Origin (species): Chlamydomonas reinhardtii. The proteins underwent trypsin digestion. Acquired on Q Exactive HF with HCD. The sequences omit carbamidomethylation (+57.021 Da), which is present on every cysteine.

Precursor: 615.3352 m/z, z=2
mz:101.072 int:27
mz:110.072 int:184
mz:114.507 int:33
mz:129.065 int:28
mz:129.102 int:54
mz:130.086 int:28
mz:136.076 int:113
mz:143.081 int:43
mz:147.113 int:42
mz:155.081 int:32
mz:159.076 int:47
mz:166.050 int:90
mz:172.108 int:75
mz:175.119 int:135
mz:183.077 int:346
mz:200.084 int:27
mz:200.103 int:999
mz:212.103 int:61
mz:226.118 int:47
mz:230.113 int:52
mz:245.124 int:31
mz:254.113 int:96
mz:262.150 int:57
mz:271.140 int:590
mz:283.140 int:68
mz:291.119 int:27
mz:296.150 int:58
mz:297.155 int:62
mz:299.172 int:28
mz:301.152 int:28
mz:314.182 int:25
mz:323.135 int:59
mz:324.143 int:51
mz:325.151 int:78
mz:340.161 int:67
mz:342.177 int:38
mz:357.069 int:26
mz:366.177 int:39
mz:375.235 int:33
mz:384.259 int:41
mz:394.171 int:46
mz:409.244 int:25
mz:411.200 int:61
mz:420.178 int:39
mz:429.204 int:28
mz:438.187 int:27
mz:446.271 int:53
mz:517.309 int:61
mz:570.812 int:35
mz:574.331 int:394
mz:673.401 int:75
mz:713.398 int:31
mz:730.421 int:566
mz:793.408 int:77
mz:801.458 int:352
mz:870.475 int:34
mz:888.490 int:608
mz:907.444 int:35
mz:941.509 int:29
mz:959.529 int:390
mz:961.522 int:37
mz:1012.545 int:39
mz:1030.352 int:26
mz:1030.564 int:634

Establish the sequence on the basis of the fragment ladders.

The uncharged mass of the precursor at m/z 615.3352 (2+) is 1228.656 Da.

With water plus a proton (19.018) as the starting point, the y ladder from the C-terminus reads:
y1 175.119: +156.101 = R
y2 262.150: +87.031 = S
y3 375.235: +113.085 = L/I
y4 446.271: +71.036 = A
y5 517.309: +71.038 = A
y6 574.331: +57.022 = G
y7 673.401: +99.070 = V
y8 730.421: +57.020 = G
y9 801.458: +71.037 = A
y10 888.490: +87.032 = S
y11 959.529: +71.039 = A
y12 1030.564: +71.035 = A
Step from the final y ion to the whole peptide (MH+): 199.10 = a mass that would fit A + Q

For the b series, read from the N-terminus and start from a proton (1.007):
b2 200.103: +199.096 = a mass that would fit A + Q
b3 271.140: +71.037 = A
b4 342.177: +71.037 = A
b5 429.204: +87.027 = S

Reading, N- to C-terminus: [199.096]AASAGVGAALSR (unresolved stretches are given as masses). Any L could be I.

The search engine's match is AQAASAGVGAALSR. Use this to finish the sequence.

- AQ: calculated 199.096, observed 199.096
Whole peptide: calculated 1228.652 Da, measured 1228.656.

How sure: firm
Annotated peaks: 101.072 = immonium Q | 129.065 = internal AG | 143.081 = internal AA | 159.076 = internal AS | 172.108 = a2 | 175.119 = y1 | 183.077 = b2-NH3 | 200.103 = b2 | 212.103 = internal AAS-H2O | 230.113 = internal AAS | 245.124 = y2-NH3 | 254.113 = b3-NH3 | 262.150 = y2 | 271.140 = b3 | 299.172 = internal VGAA | 301.152 = internal AASA | 314.182 = a4 | 325.151 = b4-NH3 | 342.177 = b4 | 375.235 = y3 | 411.200 = b5-H2O | 429.204 = b5 | 446.271 = y4 | 517.309 = y5 | 570.812 = y13-H2O^2 | 574.331 = y6 | 673.401 = y7 | 713.398 = y8-NH3 | 730.421 = y8 | 801.458 = y9 | 870.475 = y10-H2O | 888.490 = y10 | 941.509 = y11-H2O | 959.529 = y11 | 1012.545 = y12-H2O | 1030.564 = y12